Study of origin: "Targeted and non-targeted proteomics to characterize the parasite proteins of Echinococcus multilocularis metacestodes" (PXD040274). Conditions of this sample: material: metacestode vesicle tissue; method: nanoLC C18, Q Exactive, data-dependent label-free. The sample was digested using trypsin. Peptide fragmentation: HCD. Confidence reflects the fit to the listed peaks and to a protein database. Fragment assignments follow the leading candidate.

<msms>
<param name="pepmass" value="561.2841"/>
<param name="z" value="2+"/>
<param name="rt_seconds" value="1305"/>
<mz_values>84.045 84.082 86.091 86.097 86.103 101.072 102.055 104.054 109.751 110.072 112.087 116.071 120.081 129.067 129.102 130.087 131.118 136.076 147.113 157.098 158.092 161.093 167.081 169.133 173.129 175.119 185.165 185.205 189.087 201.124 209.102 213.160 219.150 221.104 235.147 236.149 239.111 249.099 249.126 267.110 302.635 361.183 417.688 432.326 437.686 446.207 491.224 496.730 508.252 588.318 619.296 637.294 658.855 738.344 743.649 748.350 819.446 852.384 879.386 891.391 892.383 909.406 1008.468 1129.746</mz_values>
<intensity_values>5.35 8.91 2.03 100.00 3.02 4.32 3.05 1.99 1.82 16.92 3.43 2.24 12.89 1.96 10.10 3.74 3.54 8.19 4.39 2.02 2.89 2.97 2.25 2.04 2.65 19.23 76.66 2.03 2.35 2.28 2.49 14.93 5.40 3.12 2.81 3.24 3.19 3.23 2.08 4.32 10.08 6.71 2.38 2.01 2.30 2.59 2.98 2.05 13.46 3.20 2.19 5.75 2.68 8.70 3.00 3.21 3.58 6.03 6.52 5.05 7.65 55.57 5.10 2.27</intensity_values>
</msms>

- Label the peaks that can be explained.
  {"175.119": "y1", "361.183": "y3", "508.252": "y4", "637.294": "y5", "738.344": "y6", "852.384": "y7", "909.406": "y8", "1008.468": "y9", "213.160": "b2", "158.092": "y1-NH3", "491.224": "y4-NH3", "417.688": "y7-H2O++", "891.391": "y8-H2O", "892.383": "y8-NH3", "185.165": "a2", "129.102": "internal VG-CO", "157.098": "internal VG", "84.045": "imm(E-H2O)", "86.097": "imm(L/I)", "102.055": "imm(E)", "112.087": "imm(R-NH3)", "120.081": "imm(F)"}

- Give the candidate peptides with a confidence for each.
  LVGNTEFGER [very strong, 99%]

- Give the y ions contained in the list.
  y1, y3, y4, y5, y6, y7, y8 and y9.

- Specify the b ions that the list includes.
  b2.

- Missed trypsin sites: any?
  It has none.